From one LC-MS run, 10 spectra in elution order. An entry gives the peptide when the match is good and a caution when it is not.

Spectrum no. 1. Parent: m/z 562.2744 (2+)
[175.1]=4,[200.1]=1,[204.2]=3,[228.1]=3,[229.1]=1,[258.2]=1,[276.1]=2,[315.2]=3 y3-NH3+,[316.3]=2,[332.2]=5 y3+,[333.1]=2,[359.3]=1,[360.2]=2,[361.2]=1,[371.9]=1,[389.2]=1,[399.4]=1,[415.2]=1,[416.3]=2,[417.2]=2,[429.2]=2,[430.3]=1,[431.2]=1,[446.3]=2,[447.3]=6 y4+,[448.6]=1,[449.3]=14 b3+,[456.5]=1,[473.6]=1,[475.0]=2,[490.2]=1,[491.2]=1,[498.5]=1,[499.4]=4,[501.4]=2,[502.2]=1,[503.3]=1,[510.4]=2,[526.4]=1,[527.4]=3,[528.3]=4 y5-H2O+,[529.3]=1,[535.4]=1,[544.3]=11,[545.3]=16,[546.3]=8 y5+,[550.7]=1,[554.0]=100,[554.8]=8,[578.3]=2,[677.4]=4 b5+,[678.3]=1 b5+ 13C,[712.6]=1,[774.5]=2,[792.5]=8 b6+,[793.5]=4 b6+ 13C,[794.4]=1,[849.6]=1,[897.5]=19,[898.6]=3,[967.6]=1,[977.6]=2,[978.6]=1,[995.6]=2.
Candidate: RYEEVDGQK
Estimated probability: 0.95
Formula: C47H74N14O18
Monoisotopic mass: 1122.5306 Da
Precursor error: +3.3 ppm
Intensity explained: 19%
Protein match: DNA-directed RNA polymerase subunit beta (rpoB, P37870)
Neutral mass: 1122.534 Da
Residues the ladder does not order: R1-E3, G7-K9

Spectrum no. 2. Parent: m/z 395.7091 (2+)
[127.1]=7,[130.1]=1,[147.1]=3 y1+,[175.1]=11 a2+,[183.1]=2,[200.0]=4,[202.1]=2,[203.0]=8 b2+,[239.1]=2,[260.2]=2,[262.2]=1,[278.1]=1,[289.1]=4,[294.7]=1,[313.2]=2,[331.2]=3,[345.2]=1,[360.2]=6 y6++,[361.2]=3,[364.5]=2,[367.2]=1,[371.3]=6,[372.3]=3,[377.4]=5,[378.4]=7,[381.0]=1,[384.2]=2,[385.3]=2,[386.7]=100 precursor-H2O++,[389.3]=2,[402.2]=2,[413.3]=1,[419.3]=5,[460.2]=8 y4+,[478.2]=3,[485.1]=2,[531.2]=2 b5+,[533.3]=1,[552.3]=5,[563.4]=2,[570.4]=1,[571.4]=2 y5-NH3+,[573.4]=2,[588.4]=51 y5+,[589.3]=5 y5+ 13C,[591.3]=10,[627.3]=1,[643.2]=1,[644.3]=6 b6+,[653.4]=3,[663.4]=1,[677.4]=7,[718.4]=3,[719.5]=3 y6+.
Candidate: AMQEAIK
Estimated probability: 0.55
Other possibilities: AMQAEIK [0.35]
Neutral mass: 789.404 Da

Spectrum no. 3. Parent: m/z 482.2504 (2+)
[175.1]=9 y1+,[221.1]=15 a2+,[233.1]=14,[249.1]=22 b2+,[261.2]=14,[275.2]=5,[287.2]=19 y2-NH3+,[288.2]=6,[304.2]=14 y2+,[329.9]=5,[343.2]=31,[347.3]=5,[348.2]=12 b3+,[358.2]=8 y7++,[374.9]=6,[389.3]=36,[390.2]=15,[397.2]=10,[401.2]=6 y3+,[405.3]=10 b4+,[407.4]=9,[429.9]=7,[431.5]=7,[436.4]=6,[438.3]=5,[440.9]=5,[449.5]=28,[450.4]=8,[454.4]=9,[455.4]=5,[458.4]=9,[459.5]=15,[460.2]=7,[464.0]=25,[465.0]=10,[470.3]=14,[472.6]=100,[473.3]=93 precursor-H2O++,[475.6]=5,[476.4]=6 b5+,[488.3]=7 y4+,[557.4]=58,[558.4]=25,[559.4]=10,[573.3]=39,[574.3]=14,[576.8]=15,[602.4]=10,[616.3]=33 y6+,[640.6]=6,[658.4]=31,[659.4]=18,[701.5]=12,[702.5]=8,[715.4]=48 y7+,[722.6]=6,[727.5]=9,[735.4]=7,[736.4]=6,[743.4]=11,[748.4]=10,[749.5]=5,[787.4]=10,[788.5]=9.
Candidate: TFVGASPER
Estimated probability: 0.95
Formula: C42H66N12O14
Monoisotopic mass: 962.4821 Da
Precursor error: +4.3 ppm
Intensity explained: 29%
Protein match: Isochorismate synthase MenF (menF, P23973)
Neutral mass: 962.486 Da
Residues the ladder does not order: T1-F2

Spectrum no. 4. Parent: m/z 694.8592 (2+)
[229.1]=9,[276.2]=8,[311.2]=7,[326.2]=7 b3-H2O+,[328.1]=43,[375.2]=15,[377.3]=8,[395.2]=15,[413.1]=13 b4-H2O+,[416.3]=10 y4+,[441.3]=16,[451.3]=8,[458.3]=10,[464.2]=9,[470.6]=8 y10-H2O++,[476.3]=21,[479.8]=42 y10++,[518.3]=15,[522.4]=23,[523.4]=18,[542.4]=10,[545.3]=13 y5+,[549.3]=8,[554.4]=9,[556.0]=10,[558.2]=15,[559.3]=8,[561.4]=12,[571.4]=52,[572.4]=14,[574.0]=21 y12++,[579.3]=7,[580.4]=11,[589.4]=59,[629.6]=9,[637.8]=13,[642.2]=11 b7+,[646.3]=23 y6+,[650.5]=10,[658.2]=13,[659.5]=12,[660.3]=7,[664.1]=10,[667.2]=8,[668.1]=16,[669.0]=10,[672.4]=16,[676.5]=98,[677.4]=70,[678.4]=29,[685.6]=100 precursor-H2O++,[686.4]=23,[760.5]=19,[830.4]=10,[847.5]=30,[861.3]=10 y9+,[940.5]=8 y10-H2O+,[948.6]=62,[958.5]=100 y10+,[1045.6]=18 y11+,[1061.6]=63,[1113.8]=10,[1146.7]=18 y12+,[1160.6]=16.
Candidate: EITSPGGTTEAGLR
Estimated probability: 0.80
Neutral mass: 1387.704 Da

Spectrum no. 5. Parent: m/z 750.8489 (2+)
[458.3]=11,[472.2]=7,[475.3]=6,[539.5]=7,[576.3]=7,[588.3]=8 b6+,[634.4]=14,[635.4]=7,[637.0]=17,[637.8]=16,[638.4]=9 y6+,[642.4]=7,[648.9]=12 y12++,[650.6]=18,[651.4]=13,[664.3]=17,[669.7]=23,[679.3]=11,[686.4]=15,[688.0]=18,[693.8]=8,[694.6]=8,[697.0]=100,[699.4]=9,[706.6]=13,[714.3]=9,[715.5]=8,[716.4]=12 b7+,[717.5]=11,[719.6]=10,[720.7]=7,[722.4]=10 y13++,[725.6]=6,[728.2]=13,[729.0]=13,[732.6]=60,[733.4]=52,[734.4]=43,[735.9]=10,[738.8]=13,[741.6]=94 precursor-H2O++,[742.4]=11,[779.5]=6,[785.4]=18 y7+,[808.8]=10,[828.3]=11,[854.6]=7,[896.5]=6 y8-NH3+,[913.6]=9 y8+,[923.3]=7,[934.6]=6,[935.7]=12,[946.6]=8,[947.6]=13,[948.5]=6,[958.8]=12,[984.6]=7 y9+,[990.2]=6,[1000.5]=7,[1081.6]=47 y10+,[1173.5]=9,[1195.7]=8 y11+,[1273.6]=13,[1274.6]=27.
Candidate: GFTNPAQFTSSDTK
Estimated probability: 0.85
Formula: C65H97N17O24
Monoisotopic mass: 1499.6892 Da
Precursor error: -4.0 ppm
Intensity explained: 23%
Protein match: Uncharacterized protein YebA (yebA, P94476)
Neutral mass: 1499.683 Da
Residues the ladder does not order: T9-K14

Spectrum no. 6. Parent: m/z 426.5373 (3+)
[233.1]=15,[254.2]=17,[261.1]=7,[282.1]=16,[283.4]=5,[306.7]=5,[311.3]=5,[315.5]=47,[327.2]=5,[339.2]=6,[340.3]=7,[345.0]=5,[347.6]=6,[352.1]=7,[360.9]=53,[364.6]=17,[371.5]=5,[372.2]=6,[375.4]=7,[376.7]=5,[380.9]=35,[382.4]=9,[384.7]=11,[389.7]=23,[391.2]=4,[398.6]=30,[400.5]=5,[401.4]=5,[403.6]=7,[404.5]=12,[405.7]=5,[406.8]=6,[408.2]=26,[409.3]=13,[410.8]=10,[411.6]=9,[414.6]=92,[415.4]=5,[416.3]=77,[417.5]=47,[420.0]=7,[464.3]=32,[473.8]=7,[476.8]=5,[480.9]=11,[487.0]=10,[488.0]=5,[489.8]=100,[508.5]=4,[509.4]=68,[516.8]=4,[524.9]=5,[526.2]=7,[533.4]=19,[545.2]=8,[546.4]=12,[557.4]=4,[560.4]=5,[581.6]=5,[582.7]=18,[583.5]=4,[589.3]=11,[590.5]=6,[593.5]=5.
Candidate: no reliable match
Neutral mass: 1276.590 Da

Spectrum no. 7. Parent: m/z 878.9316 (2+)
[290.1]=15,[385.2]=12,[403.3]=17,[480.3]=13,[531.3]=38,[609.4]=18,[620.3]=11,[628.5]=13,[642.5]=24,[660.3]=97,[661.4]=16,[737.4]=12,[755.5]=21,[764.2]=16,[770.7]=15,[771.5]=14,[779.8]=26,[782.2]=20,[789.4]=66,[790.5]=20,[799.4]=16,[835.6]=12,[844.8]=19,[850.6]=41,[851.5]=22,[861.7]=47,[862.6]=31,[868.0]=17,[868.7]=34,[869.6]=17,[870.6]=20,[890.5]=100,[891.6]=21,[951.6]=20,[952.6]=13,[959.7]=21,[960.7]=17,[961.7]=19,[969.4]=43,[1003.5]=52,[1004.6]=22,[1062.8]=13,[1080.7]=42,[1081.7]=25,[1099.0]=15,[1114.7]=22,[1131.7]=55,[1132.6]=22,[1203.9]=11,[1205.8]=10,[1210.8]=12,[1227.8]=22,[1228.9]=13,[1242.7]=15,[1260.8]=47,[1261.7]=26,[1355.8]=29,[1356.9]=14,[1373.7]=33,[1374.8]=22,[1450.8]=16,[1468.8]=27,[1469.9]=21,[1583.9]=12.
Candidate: unidentified
Neutral mass: 1755.849 Da

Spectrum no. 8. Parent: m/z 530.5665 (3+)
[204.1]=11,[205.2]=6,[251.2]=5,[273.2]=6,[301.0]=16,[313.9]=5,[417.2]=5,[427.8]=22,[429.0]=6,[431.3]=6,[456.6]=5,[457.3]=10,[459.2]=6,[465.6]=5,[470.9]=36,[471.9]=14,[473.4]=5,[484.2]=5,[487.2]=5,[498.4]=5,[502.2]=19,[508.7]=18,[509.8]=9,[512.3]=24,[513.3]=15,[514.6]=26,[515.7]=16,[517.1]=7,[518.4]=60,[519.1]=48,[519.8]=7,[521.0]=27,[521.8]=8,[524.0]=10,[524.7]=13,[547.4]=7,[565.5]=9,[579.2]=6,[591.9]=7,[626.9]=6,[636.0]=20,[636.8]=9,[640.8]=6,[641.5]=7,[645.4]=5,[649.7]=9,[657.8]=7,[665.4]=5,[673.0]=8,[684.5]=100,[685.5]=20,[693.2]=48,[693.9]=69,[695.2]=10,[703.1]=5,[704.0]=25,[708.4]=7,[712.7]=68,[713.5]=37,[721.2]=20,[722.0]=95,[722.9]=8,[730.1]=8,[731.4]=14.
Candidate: no peptide assigned
Neutral mass: 1588.678 Da

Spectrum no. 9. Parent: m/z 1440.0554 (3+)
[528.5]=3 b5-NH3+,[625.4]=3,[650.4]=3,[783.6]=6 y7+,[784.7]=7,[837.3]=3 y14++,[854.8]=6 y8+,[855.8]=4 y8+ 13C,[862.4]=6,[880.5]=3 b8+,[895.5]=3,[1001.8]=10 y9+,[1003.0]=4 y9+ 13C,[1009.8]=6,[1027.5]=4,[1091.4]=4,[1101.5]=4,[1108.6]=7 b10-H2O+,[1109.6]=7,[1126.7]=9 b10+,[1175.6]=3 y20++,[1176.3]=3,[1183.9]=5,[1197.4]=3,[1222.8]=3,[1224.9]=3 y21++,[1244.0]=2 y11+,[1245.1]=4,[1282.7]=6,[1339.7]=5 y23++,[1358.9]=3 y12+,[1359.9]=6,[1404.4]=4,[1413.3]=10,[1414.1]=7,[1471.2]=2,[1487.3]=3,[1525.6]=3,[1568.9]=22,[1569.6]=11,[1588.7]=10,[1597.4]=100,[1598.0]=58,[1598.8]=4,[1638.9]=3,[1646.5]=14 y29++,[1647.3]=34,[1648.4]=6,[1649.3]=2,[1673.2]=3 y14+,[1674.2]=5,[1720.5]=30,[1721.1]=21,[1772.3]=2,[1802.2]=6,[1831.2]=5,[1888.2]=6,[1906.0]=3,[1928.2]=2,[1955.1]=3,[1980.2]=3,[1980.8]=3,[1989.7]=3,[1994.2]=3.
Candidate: ENVSDDGYFVGPTIFDNVTTEMTIWKDEIFAPVLSVIR
Estimated probability: 0.90
Formula: C197H297N45O62S
Monoisotopic mass: 4317.1191 Da
Precursor error: +5.8 ppm
Intensity explained: 16%
Protein match: Malonate-semialdehyde dehydrogenase (iolA, P42412)
Neutral mass: 4317.144 Da
Residues the ladder does not order: E1-Y8, G11-F15, D16-N17, T19-I24, W25-K26, E28-I29, P32-R38

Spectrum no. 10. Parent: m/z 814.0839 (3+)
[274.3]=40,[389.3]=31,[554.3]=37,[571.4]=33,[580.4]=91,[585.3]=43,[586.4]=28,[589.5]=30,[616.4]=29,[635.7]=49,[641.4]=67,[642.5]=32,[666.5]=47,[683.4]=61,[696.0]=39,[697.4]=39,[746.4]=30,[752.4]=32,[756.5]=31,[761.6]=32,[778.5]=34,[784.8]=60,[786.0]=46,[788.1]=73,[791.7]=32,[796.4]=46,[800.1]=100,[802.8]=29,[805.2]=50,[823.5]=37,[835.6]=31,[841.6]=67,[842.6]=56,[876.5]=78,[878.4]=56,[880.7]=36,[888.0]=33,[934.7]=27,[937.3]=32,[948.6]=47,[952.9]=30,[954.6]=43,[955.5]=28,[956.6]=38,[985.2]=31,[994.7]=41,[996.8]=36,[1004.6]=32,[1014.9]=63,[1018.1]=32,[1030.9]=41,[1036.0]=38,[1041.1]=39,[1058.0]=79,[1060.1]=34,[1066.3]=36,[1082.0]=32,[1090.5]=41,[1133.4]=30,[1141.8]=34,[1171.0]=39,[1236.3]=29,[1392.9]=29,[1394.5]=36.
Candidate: no confident match
Neutral mass: 2439.230 Da

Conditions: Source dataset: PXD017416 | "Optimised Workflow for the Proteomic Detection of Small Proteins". The origin of the sample is Bacillus subtilis subsp. subtilis str. 168. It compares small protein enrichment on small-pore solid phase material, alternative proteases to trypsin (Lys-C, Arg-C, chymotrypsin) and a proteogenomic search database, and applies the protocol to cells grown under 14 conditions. The sample: strain: 168 trp+; material: cells; extract: trypsin digest; method: LTQ Orbitrap Elite, CID. enzyme=trypsin. Fragmentation mode: CID. Expect fragment mass errors of up to 0.5 m/z.